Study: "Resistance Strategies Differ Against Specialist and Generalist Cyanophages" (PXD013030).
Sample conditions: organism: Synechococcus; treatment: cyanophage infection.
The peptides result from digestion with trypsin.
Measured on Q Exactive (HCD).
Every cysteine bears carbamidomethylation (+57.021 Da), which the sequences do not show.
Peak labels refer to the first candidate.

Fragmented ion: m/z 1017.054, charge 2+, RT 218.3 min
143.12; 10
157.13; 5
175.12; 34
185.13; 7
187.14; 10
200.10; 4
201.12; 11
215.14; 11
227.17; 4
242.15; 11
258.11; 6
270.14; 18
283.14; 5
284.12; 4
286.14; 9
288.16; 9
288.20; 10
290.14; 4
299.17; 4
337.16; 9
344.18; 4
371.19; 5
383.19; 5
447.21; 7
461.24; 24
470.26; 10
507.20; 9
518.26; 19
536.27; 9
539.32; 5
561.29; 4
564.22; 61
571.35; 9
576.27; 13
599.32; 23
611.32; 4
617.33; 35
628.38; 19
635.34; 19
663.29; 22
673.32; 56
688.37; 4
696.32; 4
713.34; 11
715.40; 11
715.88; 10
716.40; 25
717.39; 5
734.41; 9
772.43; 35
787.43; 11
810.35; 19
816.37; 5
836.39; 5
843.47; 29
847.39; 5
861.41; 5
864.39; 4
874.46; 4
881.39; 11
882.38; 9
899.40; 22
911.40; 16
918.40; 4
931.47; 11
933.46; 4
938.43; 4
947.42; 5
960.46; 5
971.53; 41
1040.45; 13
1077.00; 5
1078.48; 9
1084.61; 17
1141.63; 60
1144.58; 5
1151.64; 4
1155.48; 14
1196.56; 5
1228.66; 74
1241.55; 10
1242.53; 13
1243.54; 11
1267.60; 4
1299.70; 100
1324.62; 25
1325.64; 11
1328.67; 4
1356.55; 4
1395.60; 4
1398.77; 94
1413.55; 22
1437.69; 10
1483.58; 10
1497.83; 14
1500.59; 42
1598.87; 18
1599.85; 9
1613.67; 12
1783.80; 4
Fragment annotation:
  175.12 y1
  200.10 QA internal
  201.12 SL internal
  242.15 IQ internal
  270.14 b3-18
  288.16 b3
  288.20 y2
  299.17 GIQ internal
  518.26 b5-18
  536.27 b5
  571.35 y5
  617.33 b6-18
  628.38 y6
  635.34 b6
  715.40 y7
  716.40 b7-18
  734.41 b7
  772.43 y8
  787.43 b8-18
  843.47 y9
  874.46 b9-18
  931.47 b10-18
  971.53 y10
  1084.61 y11
  1141.63 y12
  1228.66 y13
  1299.70 y14
  1398.77 y15
  1497.83 y16
  1598.87 y17
ID: SSLFTVVASGIQAGSGPSVIR, 0.99
PTMs: none; Calculated monoisotopic mass: 2032.0953 Da; Matched intensity: 51%; Bond coverage: 16 of 20; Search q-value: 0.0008; Specificity: one end was not made by the enzyme; Residues whose order the peaks leave open: S1-L3, P17-V19